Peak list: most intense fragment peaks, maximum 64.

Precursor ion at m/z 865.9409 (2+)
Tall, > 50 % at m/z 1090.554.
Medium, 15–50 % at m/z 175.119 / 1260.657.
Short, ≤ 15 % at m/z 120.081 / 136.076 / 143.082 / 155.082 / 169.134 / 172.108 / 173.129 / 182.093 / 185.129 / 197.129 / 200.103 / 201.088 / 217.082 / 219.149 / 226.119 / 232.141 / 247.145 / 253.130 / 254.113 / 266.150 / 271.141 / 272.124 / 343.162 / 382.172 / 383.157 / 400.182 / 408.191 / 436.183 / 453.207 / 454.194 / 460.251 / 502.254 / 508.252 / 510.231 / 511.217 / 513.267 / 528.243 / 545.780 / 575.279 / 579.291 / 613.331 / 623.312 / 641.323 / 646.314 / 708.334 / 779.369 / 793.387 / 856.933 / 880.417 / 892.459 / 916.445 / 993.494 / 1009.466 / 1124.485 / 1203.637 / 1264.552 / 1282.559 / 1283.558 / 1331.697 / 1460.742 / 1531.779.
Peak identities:
175.119 y1
508.252 y4
579.291 y5
708.334 y6
779.369 y7
892.459 y8
993.494 y9
1090.554 y10
545.780 y10^2
1203.637 y11
1260.657 y12
1331.697 y13
1460.742 y14
1531.779 y15
200.103 b2
271.141 b3
400.182 b4
528.243 b6
641.323 b7
793.387 y16-NH3^2
182.093 b2-H2O
253.130 b3-H2O
254.113 b3-NH3
382.172 b4-H2O
383.157 b4-NH3
453.207 b5-H2O
454.194 b5-NH3
510.231 b6-H2O
511.217 b6-NH3
623.312 b7-H2O
172.108 a2
613.331 a7
856.933 p-H2O^2
143.082 internal-AA
185.129 internal-IA
201.088 internal-AE
272.124 internal-AAE
343.162 internal-AAEA
120.081 imm. F
Match: QAAEAGLPTIAEAFADR, near certain
Modifications: none
Elemental formula: C75H119N21O26
Monoisotopic mass: 1729.8635 Da
Mass error: +2.2 ppm
Share of listed intensity explained: 78%
Observed mass: 1729.867 Da
Residues whose order the peaks leave open: Q1-A2, F14-D16
Likely interfering peptide: LTTDALANDPVSLGTDESFADLDGR (3+), giving y2 232.141, y4 460.251, b5 502.254, y5 575.279, y6 646.314, y8 880.417, y9 1009.466, y10 1124.485, y12 1282.559

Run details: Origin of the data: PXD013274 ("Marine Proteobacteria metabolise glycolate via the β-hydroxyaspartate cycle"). Sample species: Paracoccus denitrificans PD1222. Experimental condition: strain: PD1222; material: cells; time: mid-exponential phase; extract: SDS lysate, tryptic peptides (SP3). Cleaved with trypsin. MS/MS acquired on Q Exactive.